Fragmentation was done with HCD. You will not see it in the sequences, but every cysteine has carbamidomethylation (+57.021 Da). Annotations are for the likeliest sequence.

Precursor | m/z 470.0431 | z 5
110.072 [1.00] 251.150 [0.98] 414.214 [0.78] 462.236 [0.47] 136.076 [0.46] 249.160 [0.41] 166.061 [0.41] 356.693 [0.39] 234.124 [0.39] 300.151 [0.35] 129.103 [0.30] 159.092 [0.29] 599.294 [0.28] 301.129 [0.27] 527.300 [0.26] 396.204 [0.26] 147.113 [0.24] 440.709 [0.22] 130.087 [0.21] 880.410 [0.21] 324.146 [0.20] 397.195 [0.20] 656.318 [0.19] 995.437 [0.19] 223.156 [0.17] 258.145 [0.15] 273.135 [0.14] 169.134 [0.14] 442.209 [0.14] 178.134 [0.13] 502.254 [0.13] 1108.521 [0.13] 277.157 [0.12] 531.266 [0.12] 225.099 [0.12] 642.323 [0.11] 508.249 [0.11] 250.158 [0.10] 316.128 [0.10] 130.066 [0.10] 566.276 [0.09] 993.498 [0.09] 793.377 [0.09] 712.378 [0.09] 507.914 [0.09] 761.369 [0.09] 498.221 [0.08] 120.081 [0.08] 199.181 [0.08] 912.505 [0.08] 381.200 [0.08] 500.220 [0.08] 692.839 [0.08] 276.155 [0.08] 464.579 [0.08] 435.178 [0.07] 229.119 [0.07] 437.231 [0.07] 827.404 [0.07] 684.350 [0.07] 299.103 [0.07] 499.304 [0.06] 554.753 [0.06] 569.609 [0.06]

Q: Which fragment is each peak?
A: H immonium (110.072); y1-H2O+ (129.103); y1-NH3+ (130.087); Y immonium (136.076); y1+ (147.113); W immonium (159.092); a2+ (223.156); internal-SH (225.099); internal-LD (229.119); internal-YL-CO (249.160); b2+ (251.150); y2-H2O+ (258.145); internal-HY-CO (273.135); y2+ (276.155); internal-YL (277.157); y4++ (300.151); internal-HY (301.129); internal-WE (316.128); internal-HW (324.146); y5++ (356.693); internal-SHR (381.200); b3-H2O+ (396.204); b3+ (414.214); internal-IHW (437.231); y3+ (462.236); a4+ (499.304); internal-PVGMD (500.220); y12+++ (502.254); b4+ (527.300); y13+++ (531.266); internal-IHWE (566.276); y14+++ (569.609); y4+ (599.294); y11++ (684.350); y5+ (712.378); y6+ (827.404)

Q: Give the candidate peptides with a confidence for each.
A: IHYLLDSHRPVGMDIHWEK
P(correct): 99%